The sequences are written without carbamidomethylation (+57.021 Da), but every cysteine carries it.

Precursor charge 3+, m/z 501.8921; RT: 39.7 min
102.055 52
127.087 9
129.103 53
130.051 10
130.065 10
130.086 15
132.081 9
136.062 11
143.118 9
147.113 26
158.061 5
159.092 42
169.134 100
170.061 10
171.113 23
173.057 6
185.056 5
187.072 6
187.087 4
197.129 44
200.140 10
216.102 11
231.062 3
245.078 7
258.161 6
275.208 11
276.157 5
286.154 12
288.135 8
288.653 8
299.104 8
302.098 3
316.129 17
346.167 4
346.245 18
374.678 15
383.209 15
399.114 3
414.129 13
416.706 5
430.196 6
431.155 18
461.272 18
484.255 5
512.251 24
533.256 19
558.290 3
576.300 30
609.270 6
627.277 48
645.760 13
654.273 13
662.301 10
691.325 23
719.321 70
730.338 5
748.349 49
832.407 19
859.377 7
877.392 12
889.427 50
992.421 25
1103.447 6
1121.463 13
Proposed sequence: PVWEDEGDDDAKK (confidence 99%)
PTMs: none | Elemental formula: C64H94N16O26 | Precursor mass error: +1.3 ppm | Share of listed intensity explained: 72% | Bond coverage: 11 of 12 | From protein: Filamin-B (FLNB, O75369) | Organism: Homo sapiens | Neutral mass: 1502.654 Da
Matched peaks: 102.055 [immonium E], 129.103 [y1-H2O], 130.086 [y1-NH3], 147.113 [y1], 159.092 [immonium W], 169.134 [a2], 173.057 [int(GD)], 187.072 [int(EG)], 197.129 [b2], 200.140 [int(AK)], 231.062 [int(DD)], 245.078 [int(ED)], 258.161 [int(VW-CO)], 275.208 [y2], 286.154 [int(VW)], 288.135 [int(WE-CO)], 288.653 [y5++], 302.098 [int(DEG)], 316.129 [int(WE)], 346.167 [y6++], 346.245 [y3], 374.678 [y7++], 383.209 [b3], 430.196 [y8-H2O++], 431.155 [int(WED)], 461.272 [y4], 484.255 [a4], 512.251 [b4], 558.290 [y5-H2O], 576.300 [y5], 609.270 [b5-H2O], 627.277 [b5], 645.760 [y11-NH3++], 654.273 [y11++], 691.325 [y6], 730.338 [y7-H2O], 748.349 [y7], 859.377 [y8-H2O], 877.392 [y8], 992.421 [y9], 1103.447 [y10-H2O], 1121.463 [y10]

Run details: This one is from Homo sapiens. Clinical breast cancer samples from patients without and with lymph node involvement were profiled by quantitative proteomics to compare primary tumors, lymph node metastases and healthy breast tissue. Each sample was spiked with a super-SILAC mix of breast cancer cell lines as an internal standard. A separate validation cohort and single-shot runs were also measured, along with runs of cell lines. Experimental condition: material: cell line. The method of fragmentation was HCD.